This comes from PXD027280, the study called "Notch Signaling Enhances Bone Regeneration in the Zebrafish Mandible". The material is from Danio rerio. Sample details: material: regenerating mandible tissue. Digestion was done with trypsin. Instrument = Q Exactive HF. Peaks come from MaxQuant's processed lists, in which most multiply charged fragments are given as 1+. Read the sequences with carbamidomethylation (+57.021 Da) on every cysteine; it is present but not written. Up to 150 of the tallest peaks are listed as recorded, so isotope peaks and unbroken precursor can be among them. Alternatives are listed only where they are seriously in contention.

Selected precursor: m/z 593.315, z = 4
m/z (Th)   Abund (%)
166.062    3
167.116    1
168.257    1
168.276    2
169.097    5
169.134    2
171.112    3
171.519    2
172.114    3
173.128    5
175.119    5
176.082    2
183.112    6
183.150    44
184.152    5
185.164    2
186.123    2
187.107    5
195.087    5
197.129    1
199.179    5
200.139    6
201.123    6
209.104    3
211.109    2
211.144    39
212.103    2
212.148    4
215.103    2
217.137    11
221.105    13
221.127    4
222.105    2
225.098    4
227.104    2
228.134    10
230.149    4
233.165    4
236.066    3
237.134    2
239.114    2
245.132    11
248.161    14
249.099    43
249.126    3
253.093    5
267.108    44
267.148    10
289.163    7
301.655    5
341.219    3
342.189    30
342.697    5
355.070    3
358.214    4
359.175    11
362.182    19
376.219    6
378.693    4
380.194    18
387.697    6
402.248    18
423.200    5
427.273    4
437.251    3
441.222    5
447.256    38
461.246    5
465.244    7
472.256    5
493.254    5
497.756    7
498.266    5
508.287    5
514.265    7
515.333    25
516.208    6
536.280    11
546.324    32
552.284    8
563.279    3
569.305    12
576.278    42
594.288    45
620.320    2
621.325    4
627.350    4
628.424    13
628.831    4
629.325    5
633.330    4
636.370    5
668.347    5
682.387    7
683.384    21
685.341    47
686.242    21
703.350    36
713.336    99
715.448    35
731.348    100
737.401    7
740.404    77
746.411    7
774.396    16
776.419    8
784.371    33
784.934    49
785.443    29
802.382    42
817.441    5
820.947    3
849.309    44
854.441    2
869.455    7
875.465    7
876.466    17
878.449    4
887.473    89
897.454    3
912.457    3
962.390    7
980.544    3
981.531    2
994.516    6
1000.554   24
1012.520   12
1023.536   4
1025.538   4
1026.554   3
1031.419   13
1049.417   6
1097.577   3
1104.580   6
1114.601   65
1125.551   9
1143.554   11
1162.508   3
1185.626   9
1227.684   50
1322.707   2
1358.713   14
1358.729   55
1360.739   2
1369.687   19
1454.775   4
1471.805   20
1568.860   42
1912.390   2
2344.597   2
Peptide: EHLVDHAPLMLNLFGHVAQTK
Posterior probability: 99%
Not ruled out: nothing close
Modifications: none
Calculated mass: 2369.2314 Da
Intensity explained: 67%
Cleavages seen: 16 of 20
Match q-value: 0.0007
Order not fixed by the main ion series: E1-H2, V4-H6, T20-K21
Peak labels: 731.348 b6; 713.336 b6-H2O; 887.473 y8; 740.404 y7; 1114.601 y10; 1358.729 y12; 1227.684 y11; 784.934 y14²⁺; 267.108 b2; 183.150 internal-PL-CO; 249.099 b2-H2O; 576.278 b5-H2O; 802.382 b7; 1568.860 y14; 211.144 internal-PL; 447.256 y4; 703.350 a6; 784.371 b7-H2O; 546.324 y5; 785.443 y14²⁺ M+1; 1000.554 y9; 683.384 y6; 1471.805 y13; 362.182 b3-H2O; 380.194 b3; 248.161 y2; 1012.520 b9; 217.137 internal-LM-CO; 1143.554 b10; 245.132 internal-LM; 359.175 internal-MLN; 228.134 internal-LN; 1125.551 b10-H2O; 1185.626 p²⁺; 776.419 y14-NH3²⁺; 465.244 internal-HLVD; 497.756 b9-H2O²⁺; 869.455 y8-H2O; 376.219 y3; 200.139 internal-LN-CO; 994.516 b9-H2O; 195.087 internal-GH; 472.256 internal-LMLN; 423.200 internal-VDHA; 253.093 internal-DH; 184.152 internal-PL-CO M+1; 441.222 b8-H2O²⁺; 187.107 internal-VD-CO; 169.097 internal-AP; 461.246 b4-H2O; 212.148 internal-PL M+1; 628.831 b11²⁺; 358.214 internal-LML; 1454.775 y13-NH3; 230.149 y2-H2O; 225.098 internal-DH-CO; 341.219 internal-LNL; 1097.577 y10-NH3; 209.104 internal-HA; 563.279 b10-H2O²⁺; 171.112 internal-VA; 215.103 internal-VD; 239.114 a2; 237.134 internal-HV